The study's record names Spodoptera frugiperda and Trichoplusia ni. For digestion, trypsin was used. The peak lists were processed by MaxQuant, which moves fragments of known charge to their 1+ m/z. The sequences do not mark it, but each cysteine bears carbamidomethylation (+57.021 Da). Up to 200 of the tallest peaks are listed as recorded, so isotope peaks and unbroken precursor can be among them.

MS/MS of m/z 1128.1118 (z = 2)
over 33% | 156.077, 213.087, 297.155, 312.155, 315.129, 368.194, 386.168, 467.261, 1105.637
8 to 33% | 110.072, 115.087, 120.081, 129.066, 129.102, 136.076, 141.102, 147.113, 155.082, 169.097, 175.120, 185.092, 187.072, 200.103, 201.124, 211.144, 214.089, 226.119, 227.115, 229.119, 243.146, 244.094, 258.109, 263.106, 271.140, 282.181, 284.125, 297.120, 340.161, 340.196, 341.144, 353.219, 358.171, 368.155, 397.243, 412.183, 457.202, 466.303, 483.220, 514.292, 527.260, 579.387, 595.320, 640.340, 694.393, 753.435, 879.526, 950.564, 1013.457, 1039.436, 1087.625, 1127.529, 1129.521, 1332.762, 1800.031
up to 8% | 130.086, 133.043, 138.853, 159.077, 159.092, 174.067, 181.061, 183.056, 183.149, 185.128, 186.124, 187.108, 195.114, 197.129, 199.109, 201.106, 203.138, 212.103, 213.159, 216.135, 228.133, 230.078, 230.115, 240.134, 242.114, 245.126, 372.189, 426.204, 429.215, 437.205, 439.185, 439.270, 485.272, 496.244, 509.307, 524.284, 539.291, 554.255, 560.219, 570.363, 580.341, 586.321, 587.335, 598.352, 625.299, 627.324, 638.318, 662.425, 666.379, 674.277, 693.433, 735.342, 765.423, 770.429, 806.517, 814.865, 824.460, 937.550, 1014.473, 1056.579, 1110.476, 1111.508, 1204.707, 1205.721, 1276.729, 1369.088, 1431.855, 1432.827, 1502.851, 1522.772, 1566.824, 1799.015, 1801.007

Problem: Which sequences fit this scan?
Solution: DAAGAAPAGAAVGAVPALALLTQAAH, very strong

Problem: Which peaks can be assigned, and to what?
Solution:
ion	m/z
y11	1105.637
internal PAGAA	368.194
internal GAAP	297.155
b5	386.168
internal PAGAAV	467.261
b4	315.129
y1	156.077
y14	1332.762
b6	457.202
y5	527.260
internal PAG	226.119
internal AAG	200.103
internal PALAL	466.303
b5-H2O	368.155
immonium H	110.072
internal PALA	353.219
internal QAA	271.140
y6	640.340
internal PALALL	579.387
b4-H2O	297.120
b3	258.109
a5	358.171
internal PAL	282.181
y11-H2O	1087.625
y2	227.115
b2	187.072
y7	753.435
y15	1431.855
internal TQAA	372.189
y8	824.460
y12	1204.707
y9	937.550
internal AAP	240.134
y20	1799.015
internal AVG	228.133
b6-H2O	439.185
b10-H2O	735.342
y4	426.204
y16	1502.851
b8	625.299
internal AAG iso1	201.106
b7	554.255
a2	159.077
a3	230.115

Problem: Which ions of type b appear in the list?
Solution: b2, b3, b4, b5, b6, b7 and b8.

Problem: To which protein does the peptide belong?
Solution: Leucine-rich repeat flightless-interacting protein 2 (LOC118267116, A0A9R0EIH4, Spodoptera frugiperda), residues 312 to 337; it is shared, with other genes numbering 1.

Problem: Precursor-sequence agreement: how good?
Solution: theoretical_mz=1128.1108; error=+0.9 ppm.